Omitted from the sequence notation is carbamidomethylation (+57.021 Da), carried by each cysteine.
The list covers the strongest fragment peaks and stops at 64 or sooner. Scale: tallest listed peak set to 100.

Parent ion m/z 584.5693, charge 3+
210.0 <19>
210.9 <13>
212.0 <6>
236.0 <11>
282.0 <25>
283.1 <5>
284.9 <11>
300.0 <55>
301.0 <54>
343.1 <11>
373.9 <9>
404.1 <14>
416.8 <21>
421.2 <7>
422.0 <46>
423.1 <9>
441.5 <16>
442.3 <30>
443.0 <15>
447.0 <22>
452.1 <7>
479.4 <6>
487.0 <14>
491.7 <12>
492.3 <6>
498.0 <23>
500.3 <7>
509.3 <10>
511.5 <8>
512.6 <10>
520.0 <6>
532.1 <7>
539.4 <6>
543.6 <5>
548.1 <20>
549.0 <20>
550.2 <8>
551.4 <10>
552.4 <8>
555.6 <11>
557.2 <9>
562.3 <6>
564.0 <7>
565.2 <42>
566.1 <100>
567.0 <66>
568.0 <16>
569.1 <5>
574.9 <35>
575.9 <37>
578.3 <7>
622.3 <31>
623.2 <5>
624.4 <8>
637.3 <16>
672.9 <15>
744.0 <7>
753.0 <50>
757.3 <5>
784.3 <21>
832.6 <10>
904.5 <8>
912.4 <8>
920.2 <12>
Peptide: SCCPHDYPICDTAR
Match probability: 0.99
Modified residues: only the fixed ones
Molecular formula: C70H106N22O25S3
Calculated mass: 1750.6862 Da
Error: -0.1 ppm
Cleavages seen: 7 of 13
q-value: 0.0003
Precursor neutral mass: 1750.686 Da
Residues whose order the peaks leave open: S1-C2, H5-D6, C10-R14
Peak identities: 622.3 is y5, 624.4 is y10++, 672.9 is y11++, 753.0 is y12++, 757.3 is b6, 920.2 is b7, 509.3 is b8++, 566.1 is b9++, 500.3 is b8-H2O++, 416.8 is y7++ or y10+++, 555.6 is y9++ or y13+++, 832.6 is y7 or y13++, 623.2 is y5 M+1

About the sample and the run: The sample was digested using trypsin. The peptide ions were fragmented by CID. The fragment scans are low resolution (about ±0.5 m/z).